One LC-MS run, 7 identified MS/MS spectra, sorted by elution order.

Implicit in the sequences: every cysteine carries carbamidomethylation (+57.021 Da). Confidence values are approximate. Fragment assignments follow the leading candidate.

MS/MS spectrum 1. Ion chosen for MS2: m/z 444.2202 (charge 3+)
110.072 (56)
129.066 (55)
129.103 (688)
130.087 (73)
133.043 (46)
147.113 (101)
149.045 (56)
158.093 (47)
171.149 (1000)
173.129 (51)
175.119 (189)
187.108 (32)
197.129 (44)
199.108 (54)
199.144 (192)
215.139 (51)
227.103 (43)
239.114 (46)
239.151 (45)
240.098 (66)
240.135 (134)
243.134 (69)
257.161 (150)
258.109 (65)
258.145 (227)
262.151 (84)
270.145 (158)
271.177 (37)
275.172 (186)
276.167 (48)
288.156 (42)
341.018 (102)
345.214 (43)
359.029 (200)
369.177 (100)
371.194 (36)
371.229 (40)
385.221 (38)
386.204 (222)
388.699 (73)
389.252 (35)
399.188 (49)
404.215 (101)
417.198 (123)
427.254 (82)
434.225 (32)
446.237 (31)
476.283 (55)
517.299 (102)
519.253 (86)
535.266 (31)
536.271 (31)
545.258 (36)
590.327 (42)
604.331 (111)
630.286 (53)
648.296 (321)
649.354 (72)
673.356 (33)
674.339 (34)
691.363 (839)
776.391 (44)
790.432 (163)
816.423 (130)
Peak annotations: a1 at 133.04, y1-NH3 at 158.09, y1 at 175.12, y2 at 276.17, y3 at 389.25, y4 at 476.28, y5 at 590.33, y7 at 816.42
Proposed sequence: CPEKPENSLTR (good, 90%)
Theoretical neutral mass: 1329.6347 Da; Precursor mass error: +3.1 ppm; Matched intensity: 8%; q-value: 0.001; Taxon: Mus musculus

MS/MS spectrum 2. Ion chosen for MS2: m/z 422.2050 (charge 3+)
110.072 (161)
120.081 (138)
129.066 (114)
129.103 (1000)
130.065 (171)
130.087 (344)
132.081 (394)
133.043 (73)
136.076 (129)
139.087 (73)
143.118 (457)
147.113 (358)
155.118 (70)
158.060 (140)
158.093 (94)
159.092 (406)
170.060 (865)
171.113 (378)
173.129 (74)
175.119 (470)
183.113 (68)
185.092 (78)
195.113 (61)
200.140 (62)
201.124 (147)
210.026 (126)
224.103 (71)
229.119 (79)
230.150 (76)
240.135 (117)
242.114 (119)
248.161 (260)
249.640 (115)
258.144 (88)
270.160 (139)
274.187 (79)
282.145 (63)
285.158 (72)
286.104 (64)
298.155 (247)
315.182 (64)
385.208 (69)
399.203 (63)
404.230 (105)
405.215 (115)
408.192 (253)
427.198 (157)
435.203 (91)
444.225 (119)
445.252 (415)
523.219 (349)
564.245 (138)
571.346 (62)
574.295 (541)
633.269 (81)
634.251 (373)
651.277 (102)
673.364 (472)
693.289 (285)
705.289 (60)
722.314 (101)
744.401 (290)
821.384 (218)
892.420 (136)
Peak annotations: y1-H2O at 129.10, y1-NH3 at 130.09, imm(C(cam)) at 133.04, y1 at 147.11, b2++ at 158.09, imm(W) at 159.09, y2-H2O at 230.15, y2 at 248.16, b2-NH3 at 298.16, b2 at 315.18, y3 at 408.19, b3-NH3 at 427.20, b3 at 444.23, y4 at 523.22, y5-H2O at 633.27, y5-NH3 at 634.25, y5 at 651.28, y6-NH3 at 705.29, y6 at 722.31, y7 at 821.38
Proposed sequence: WKEVAQDCTK (firm, 99%)
Theoretical neutral mass: 1263.5918 Da; Precursor mass error: +1.1 ppm; Matched intensity: 37%; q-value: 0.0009

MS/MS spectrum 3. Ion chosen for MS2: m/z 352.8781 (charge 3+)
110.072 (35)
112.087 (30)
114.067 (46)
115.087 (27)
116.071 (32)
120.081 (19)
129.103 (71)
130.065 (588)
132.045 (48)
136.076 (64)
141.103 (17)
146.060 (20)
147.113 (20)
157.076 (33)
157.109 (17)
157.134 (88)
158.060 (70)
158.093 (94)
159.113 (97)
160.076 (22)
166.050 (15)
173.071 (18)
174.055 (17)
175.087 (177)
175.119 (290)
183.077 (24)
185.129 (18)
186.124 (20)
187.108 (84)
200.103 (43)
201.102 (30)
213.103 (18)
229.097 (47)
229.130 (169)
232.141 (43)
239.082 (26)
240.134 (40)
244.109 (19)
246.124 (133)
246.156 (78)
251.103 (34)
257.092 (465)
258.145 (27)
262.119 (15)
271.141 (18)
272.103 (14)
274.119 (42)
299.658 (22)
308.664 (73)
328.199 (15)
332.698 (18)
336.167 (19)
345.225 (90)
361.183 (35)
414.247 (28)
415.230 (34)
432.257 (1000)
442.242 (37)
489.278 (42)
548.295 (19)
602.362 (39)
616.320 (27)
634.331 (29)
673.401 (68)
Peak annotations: imm(R-NH3) at 112.09, y1-H2O at 157.11, a2 at 157.13, y1-NH3 at 158.09, y1 at 175.12, b2 at 185.13, y2 at 232.14, y6-H2O++ at 328.20, y3 at 361.18, y4 at 489.28, y5 at 602.36, y6 at 673.40
Proposed sequence: ALAQALKEGR (good, 90%)
Theoretical neutral mass: 1055.6087 Da; Precursor mass error: +3.5 ppm; Matched intensity: 16%; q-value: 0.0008

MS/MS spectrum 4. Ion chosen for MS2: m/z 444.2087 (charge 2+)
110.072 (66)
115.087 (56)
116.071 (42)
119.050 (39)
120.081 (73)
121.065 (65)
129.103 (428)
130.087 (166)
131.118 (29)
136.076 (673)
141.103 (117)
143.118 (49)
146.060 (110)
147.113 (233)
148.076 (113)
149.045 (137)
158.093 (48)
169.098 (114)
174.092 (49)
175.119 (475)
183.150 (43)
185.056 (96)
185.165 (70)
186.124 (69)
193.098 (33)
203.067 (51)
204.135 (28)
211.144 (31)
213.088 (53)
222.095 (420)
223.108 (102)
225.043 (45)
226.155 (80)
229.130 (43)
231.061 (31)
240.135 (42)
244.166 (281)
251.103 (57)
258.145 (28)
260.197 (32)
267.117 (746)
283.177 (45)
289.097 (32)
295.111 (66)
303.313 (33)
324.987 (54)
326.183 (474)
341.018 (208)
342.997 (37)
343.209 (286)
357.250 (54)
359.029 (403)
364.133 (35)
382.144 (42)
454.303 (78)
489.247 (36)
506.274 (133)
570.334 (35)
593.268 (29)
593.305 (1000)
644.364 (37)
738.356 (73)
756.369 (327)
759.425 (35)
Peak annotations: imm(Y) at 136.08, internal-PA-CO at 141.10, y1-NH3 at 158.09, internal-PA at 169.10, y1 at 175.12, internal-YS-CO at 223.11, y2-NH3 at 229.13, internal-YS at 251.10, a2 at 267.12, b2 at 295.11, y3-NH3 at 326.18, y3 at 343.21, b3-H2O at 364.13, b3 at 382.14, y4-NH3 at 489.25, y4 at 506.27, y5 at 593.31, y6-H2O at 738.36, y6 at 756.37
Proposed sequence: MYSYPAR (firm, 99%)
Theoretical neutral mass: 886.4007 Da; Precursor mass error: +2.4 ppm; Matched intensity: 54%; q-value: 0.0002; Taxon: Mus musculus

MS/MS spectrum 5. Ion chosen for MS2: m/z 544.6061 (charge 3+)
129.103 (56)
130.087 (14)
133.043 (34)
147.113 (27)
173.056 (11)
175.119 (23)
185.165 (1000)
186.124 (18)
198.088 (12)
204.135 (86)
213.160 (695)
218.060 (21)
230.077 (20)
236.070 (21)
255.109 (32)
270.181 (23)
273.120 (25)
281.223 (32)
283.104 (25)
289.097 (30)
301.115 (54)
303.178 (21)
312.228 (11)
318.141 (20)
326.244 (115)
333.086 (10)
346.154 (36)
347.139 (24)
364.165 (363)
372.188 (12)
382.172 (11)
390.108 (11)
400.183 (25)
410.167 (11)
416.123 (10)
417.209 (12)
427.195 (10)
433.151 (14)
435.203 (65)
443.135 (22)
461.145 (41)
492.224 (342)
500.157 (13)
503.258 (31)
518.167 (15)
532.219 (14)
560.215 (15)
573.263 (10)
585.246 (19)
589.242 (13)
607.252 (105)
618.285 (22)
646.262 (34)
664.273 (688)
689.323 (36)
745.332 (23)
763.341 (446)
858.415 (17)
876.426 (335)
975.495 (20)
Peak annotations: y1 at 175.12, b2-H2O at 198.09, y2 at 303.18, b4-H2O at 427.20, y4 at 503.26, y5 at 618.29, y6 at 689.32
Proposed sequence: QSQTLQASVADAEQR (good, 90%)
Theoretical neutral mass: 1630.7911 Da; Precursor mass error: +3.3 ppm; Matched intensity: 3%; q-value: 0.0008; Taxon: Mus musculus

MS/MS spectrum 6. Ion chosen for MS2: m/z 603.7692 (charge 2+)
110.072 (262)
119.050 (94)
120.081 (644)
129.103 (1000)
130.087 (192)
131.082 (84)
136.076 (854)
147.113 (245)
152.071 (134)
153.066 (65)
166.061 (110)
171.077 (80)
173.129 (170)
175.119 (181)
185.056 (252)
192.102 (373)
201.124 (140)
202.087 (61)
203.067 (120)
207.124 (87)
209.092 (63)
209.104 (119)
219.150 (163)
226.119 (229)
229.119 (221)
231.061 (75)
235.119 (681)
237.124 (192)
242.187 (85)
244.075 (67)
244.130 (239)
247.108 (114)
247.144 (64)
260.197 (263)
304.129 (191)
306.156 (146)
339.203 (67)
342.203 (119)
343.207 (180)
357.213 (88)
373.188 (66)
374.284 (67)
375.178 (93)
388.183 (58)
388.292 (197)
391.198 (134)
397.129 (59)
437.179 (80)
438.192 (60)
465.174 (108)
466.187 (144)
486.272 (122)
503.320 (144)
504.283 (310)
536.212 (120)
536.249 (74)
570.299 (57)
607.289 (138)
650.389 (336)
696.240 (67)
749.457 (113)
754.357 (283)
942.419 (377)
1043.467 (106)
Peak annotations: imm(F) at 120.08, imm(Y) at 136.08, y1 at 175.12, a2 at 237.12, b2-H2O at 247.11, b3-H2O at 304.13, y3-NH3 at 388.18, y4 at 536.25, y5 at 607.29, y6 at 754.36, y8 at 942.42, y9 at 1043.47
Proposed sequence: YTGMFAMTER (firm, 99%)
Theoretical neutral mass: 1205.5209 Da; Precursor mass error: +2.4 ppm; Matched intensity: 27%; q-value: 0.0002; Taxon: Mus musculus

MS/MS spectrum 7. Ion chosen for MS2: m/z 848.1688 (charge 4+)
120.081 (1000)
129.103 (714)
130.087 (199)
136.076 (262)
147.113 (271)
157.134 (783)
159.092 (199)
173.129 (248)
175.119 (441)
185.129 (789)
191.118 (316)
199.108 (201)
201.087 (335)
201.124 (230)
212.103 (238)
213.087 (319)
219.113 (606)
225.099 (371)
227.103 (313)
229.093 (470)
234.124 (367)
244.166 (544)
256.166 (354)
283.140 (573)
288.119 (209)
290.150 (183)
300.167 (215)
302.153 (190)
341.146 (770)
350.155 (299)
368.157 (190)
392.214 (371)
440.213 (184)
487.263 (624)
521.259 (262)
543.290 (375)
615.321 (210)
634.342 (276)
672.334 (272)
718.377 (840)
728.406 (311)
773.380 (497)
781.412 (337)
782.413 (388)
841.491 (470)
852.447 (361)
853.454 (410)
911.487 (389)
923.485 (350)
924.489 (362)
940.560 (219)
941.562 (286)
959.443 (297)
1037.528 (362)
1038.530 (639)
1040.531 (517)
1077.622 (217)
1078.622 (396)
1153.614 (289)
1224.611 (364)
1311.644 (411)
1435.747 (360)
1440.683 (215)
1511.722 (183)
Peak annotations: imm(F) at 120.08, y1-H2O at 129.10, y1-NH3 at 130.09, y1 at 147.11, a2 at 191.12, b2 at 219.11, y2 at 244.17, internal-GET at 288.12, internal-AMV at 302.15, b3 at 350.16, internal-PDVQ at 440.21, y5 at 543.29, y6 at 672.33, y7 at 773.38, y9 at 959.44, y20++ at 1037.53
Proposed sequence: FAMVAPDVQIEDGKGTILISSEEGETEANNPK (good, 90%)
Theoretical neutral mass: 3388.6344 Da; Precursor mass error: +3.4 ppm; Matched intensity: 26%; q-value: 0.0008; Taxon: Mus musculus
Apparently also in the isolation window: GGNVGINSFGFGGSNVHVILQPNTR, charge 3, m/z 847.77; its peaks: y1 at 175.12, b3 at 229.09, y4 at 487.26, y5 at 615.32, y6 at 728.41, y7 at 841.49, y8 at 940.56, y9 at 1077.62

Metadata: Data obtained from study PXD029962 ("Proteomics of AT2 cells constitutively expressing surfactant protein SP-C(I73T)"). Species sampled: Mus musculus. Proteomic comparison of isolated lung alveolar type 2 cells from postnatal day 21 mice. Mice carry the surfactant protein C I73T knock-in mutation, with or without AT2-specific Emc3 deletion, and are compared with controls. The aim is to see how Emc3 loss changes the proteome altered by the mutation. AT2 cells isolated, proteins extracted by MPLEx, reduced, alkylated, trypsin digested, C18 desalted; nanoLC (70 cm C18) on Q Exactive HF-X, data-dependent HCD, label-free. Sample conditions: strain: C57BL/6J; material: isolated lung alveolar type 2 cells; genotype: Sftpc I73T knock-in with Emc3 deletion in AT2 cells (I73T/CreERT;Emc3 flox/flox). Digestion protease: trypsin. The fragmentation method was HCD.